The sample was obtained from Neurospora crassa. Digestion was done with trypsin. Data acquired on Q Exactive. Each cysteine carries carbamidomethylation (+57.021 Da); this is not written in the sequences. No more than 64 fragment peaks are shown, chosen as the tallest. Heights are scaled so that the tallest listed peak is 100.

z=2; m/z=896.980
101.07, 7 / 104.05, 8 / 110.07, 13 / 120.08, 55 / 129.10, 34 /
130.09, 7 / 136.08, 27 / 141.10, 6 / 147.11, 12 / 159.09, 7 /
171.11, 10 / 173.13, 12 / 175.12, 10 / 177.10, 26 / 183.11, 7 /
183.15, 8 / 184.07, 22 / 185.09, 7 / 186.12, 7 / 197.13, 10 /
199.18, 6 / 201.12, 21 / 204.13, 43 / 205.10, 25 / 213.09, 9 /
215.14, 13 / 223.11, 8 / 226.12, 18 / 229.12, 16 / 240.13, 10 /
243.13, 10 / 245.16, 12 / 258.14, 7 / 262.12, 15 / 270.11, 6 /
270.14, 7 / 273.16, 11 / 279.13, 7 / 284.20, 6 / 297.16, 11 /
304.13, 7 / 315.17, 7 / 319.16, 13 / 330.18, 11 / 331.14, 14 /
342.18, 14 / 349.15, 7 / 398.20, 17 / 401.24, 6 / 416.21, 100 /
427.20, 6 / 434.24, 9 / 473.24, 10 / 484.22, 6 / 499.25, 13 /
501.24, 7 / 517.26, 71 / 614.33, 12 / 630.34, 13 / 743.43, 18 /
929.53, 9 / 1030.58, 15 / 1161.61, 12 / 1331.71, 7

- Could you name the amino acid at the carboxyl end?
  Lysine, symbol K.

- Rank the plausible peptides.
  1. GFGSLGLMTSVLITPDGK - 99%

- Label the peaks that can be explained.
  y1 147.11, y2 204.13, y3 319.16, y4 416.21, y5 517.26, y6 630.34, y7 743.43, y9 929.53, y10 1030.58, y11 1161.61, y13 1331.71, b2 205.10, b3 262.12, b4 349.15, y1-H2O 129.10, y1-NH3 130.09, y2-H2O 186.12, y4-H2O 398.20, y5-H2O 499.25, b4-H2O 331.14, b6-H2O 501.24, b7-H2O 614.33, a2 177.10, int. LG 171.11, int. SL-CO 173.13, int. SL-H2O 183.11, int. PD-CO 185.09, int. IT-H2O 197.13, int. SL 201.12, int. PD 213.09, int. IT 215.14, int. GSL-H2O 240.13, int. GSL 258.14, int. PDG 270.11, int. LGL 284.20, int. GSLG 315.17, int. TSVL 401.24, immonium M 104.05, immonium F 120.08

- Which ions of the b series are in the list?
  b2, b3 and b4.

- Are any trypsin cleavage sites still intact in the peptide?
  Missed sites: 0.